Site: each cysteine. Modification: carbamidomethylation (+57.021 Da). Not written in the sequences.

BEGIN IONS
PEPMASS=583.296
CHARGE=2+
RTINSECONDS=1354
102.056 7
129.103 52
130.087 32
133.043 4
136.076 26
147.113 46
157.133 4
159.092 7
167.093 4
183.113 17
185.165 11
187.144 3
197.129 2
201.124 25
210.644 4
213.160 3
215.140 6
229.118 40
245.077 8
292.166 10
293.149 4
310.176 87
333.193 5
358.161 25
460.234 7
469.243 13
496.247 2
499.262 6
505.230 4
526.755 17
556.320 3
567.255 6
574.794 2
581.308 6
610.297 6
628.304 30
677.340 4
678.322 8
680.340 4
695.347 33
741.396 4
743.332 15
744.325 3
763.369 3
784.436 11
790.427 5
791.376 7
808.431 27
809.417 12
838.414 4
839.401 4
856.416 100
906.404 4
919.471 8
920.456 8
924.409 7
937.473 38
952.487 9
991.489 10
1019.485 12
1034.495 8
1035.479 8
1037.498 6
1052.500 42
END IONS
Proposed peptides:
- LDEINRDYK, 99%
Monoisotopic mass: 1164.5775 Da
Matched intensity: 78%
Bond coverage: 8 of 8
Protein match: Membrane protein (CD630_19280, Q187N9)
Location: 47-55
Measured neutral mass: 1164.577 Da
Assignments: E immonium (102.056), y1-H2O (129.103), y1-NH3 (130.087), Y immonium (136.076), y1 (147.113), a2 (201.124), b2 (229.118), int(DE) (245.077), y2-H2O (292.166), y2-NH3 (293.149), y2 (310.176), b3 (358.161), y7-H2O^2 (460.234), y7^2 (469.243), int(INRD) (499.262), y8^2 (526.755), y4 (581.308), y5-H2O (677.340), y5-NH3 (678.322), y5 (695.347), b6 (741.396), y6-H2O (790.427), y6 (808.431), b7-H2O (838.414), b7 (856.416), y7-H2O (919.471), y7-NH3 (920.456), y7 (937.473), a8 (991.489), b8 (1019.485), y8-H2O (1034.495), y8-NH3 (1035.479), y8 (1052.500)

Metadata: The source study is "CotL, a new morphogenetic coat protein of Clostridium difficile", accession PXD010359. This sample is of Clostridioides difficile 630 origin. Sample details: strain: 630; material: spores; extract: total spore proteins, urea 8 M. The digesting enzyme was trypsin. Instrument = Q Exactive HF; fragmentation = HCD.